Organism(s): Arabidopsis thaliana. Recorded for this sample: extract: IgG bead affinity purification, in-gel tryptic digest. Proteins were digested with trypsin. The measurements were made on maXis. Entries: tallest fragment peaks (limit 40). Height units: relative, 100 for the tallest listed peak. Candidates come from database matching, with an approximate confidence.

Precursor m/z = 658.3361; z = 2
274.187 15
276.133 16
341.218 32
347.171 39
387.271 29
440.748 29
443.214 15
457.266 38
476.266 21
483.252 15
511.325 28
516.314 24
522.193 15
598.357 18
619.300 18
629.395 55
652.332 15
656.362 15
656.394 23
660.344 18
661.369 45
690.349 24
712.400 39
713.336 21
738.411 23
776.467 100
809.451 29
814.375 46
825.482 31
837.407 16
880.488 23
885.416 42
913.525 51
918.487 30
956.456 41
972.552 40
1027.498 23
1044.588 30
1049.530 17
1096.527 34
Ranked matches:
1) DDATHFLEVIR [0.99]
Modified residues: none | Chemical formula: C58H90N16O19 | Calculated monoisotopic mass: 1314.6568 Da | Mass error: +0.6 ppm | Share of listed intensity explained: 26% | Cleavages seen: 5 of 10 | Protein: Clathrin heavy chain 2 (CHC2, Q0WLB5) | Residues: 1146-1156 | Organism: Arabidopsis thaliana | Precursor neutral mass: 1314.658 Da | Stretches of unproven order: D1-T4, V9-R11
Fragment matches: 387.271 [y3] | 457.266 [y7^2+] | 516.314 [y4] | 522.193 [b5-18] | 629.395 [y5] | 776.467 [y6] | 913.525 [y7]